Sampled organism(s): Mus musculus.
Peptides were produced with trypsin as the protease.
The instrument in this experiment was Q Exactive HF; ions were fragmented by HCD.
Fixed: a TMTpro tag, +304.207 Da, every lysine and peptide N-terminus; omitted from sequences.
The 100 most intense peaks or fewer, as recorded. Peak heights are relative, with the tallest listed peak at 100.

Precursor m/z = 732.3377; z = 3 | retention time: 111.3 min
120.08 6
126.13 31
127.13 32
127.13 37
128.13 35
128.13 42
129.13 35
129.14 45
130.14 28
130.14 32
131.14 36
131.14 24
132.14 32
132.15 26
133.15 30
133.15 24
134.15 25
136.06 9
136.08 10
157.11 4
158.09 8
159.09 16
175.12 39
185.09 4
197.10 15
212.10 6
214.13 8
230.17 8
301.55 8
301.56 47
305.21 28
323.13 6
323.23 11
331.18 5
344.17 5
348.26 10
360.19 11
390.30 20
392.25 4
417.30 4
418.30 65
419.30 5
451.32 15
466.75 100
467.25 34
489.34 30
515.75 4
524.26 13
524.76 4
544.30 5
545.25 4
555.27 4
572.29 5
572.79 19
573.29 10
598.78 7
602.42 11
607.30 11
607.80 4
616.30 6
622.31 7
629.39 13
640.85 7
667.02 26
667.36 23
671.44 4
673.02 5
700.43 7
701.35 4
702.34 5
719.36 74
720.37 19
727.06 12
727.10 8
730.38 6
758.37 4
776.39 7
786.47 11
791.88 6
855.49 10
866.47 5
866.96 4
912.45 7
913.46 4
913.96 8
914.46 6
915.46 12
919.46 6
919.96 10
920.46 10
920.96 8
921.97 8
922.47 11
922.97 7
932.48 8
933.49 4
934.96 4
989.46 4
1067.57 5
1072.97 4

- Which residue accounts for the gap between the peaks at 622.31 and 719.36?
  The peaks are 97.05 apart, matching proline (P) with residue mass 97.05.

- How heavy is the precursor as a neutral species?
  Taking the proton mass 1.00728 off the m/z and then multiplying by 3 gives 2193.991 Da.

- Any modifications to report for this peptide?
  Yes. What should be reported: phosphorylation on S4 and phosphorylation on S6.

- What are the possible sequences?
  LALS(ph)DS(ph)PDGRPGGFWR [very high, 99%]

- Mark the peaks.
  120.08 → Imm-F
126.13 → reporter
127.13 → reporter
127.13 → reporter
128.13 → reporter
128.13 → reporter
129.13 → reporter
129.14 → reporter
130.14 → reporter
130.14 → reporter
131.14 → reporter
131.14 → reporter
132.14 → reporter
132.15 → reporter
133.15 → reporter
133.15 → reporter
134.15 → reporter
157.11 → y1-H2O
158.09 → y1-NH3
159.09 → Imm-W
175.12 → y1
212.10 → int. PGG
214.13 → int. GR
305.21 → whole tag
344.17 → y2-NH3
360.19 → y6^2+
390.30 → a1
418.30 → b1
419.30 → b1 M+1
466.75 → y8^2+
467.25 → y8^2+ M+1
489.34 → b2
515.75 → y9-NH3^2+
524.26 → y9^2+
524.76 → y9^2+ M+1
545.25 → int. PGGFW
572.79 → y10^2+
573.29 → y10^2+ M+1
602.42 → b3
607.30 → y11-H3PO4^2+
607.80 → y11-H3PO4^2+ M+1
622.31 → y5
671.44 → b4-H3PO4
702.34 → y6-NH3
719.36 → y6
720.37 → y6 M+1
786.47 → b5-H3PO4
915.46 → y8-NH3
932.48 → y8
933.49 → y8 M+1